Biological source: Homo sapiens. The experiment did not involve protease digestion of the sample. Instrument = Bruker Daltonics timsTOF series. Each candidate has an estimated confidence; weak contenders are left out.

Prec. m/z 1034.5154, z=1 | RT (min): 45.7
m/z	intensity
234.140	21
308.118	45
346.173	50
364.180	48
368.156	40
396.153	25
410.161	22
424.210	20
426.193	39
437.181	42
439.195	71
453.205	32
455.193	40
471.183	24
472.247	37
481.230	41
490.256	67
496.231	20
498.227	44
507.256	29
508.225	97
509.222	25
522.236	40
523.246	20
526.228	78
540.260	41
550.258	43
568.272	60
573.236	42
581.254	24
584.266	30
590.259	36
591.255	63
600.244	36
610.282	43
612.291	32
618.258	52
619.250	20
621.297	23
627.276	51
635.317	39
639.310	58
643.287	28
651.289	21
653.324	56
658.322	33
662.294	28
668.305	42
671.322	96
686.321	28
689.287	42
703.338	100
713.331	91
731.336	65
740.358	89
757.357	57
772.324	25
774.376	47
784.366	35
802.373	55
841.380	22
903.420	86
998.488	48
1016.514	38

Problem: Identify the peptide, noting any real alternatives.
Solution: IYSYGFATI [secure]

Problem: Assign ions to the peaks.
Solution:
308.118: int. SYG
364.180: b3
368.156: int. YGF
439.195: int. YGFA
455.193: int. SYGF
471.183: int. YSYG
490.256: y5-H2O
584.266: b5
653.324: y6-H2O
703.338: a6
713.331: b6-H2O
731.336: b6
740.358: y7-H2O
774.376: a7
784.366: b7-H2O
802.373: b7
903.420: b8
1016.514: prec-H2O

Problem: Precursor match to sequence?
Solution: The calculated m/z equals 1034.5193; accordingly, the error equals -3.8 ppm.

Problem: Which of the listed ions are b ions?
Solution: b3, b5, b6, b7 and b8.